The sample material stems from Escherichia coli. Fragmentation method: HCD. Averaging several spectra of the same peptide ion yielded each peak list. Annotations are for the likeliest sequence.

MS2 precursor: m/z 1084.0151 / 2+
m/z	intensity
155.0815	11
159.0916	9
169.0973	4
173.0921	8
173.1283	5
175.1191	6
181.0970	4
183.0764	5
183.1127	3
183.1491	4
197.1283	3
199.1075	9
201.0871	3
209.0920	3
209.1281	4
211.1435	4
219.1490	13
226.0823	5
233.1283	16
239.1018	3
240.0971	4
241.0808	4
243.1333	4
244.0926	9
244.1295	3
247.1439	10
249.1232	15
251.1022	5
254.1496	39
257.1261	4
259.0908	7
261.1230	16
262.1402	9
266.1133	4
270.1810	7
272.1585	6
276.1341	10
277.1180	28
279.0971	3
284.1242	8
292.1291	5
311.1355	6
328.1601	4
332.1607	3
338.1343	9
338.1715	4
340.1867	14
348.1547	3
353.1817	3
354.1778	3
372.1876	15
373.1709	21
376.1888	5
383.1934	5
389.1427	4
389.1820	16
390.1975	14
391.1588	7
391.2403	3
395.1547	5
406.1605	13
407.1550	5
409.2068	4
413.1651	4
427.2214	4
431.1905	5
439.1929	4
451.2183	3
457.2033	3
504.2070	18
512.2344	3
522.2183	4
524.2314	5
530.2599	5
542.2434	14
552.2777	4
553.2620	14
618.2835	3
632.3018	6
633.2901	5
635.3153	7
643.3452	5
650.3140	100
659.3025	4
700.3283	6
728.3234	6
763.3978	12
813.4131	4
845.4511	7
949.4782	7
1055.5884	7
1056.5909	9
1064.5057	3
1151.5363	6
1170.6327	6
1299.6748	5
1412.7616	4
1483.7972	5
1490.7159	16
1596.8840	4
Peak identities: 262.14 (y2+ +DK), 390.20 (y3+ +Q), 553.26 (y4+ +Y), 650.31 (y5+ +P), 763.40 (y6+ +L), 949.48 (y7+ +W), 1064.51 (y8+ +D), 1151.54 (y9+ +S), 1490.72 (y12+ +PEL), 173.09 (b2+ +AT), 272.16 (b3+ +V), 244.13 (y2-H2O+), 372.19 (y3-H2O+), 373.17 (y3-NH3+), 632.30 (y5-H2O+), 633.29 (y5-NH3+), 155.08 (b2-H2O+), 254.15 (b3-H2O+), 530.26 (b5-H2O+), 659.30 (b6-H2O+), 340.19 (int(PEL)), 376.19 (int(VFE)), 389.14 (int(SDW)), 389.18 (int(PYQ)), 406.16 (int(FEE)), 407.16 (int(YQD)), 427.22 (int(PELS)), 504.21 (int(PYQD)), 542.24 (int(PELSD)), 728.32 (int(PELSDW)), 159.09 (immonium W)
Ranked matches: {"ATVFEEPELSDWLPYQDK": "confident"}
PTMs: none; Theoretical neutral mass: 2166.0157 Da; Share of listed intensity explained: 50%